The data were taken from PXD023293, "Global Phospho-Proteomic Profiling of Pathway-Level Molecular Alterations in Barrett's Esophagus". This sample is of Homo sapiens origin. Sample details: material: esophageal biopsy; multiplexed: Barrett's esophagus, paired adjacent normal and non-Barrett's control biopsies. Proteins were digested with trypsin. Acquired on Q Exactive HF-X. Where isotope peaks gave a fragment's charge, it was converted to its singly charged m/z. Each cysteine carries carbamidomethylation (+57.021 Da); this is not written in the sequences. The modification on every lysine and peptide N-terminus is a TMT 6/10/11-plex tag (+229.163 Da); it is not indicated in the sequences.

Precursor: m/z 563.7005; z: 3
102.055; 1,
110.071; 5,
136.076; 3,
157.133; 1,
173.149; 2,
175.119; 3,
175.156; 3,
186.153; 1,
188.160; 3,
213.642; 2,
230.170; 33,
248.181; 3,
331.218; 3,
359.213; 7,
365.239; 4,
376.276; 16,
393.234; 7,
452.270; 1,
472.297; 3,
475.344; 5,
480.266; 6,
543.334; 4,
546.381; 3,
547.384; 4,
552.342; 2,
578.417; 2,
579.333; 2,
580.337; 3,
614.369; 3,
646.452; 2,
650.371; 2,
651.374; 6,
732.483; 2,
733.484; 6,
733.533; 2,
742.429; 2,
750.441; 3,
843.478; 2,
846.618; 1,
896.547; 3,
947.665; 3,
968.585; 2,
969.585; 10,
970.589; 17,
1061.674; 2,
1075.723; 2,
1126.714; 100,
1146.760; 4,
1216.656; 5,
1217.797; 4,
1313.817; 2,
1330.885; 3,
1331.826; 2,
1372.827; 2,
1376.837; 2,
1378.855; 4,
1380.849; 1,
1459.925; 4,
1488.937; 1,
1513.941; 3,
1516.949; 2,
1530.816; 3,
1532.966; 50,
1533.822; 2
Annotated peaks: 102.055 is imm. E | 230.170 is intact tag | 331.218 is a1 | 359.213 is b1 | 376.276 is y1 | 472.297 is b2 | 543.334 is b3 | 614.369 is b4 | 733.533 is y2 | 742.429 is b5 | 843.478 is b6 | 846.618 is y3 | 947.665 is y4 | 1075.723 is y5 | 1146.760 is y6 | 1217.797 is y7 | 1313.817 is b8 | 1330.885 is y8
Peptide: ELAAQTIKK, probability 99%
Elemental formula: C68[13C]12H140N15[15N]3O20; Precursor mass error: -0.5 ppm; Share of listed intensity explained: 24%; Backbone bonds with an ion: 8 of 8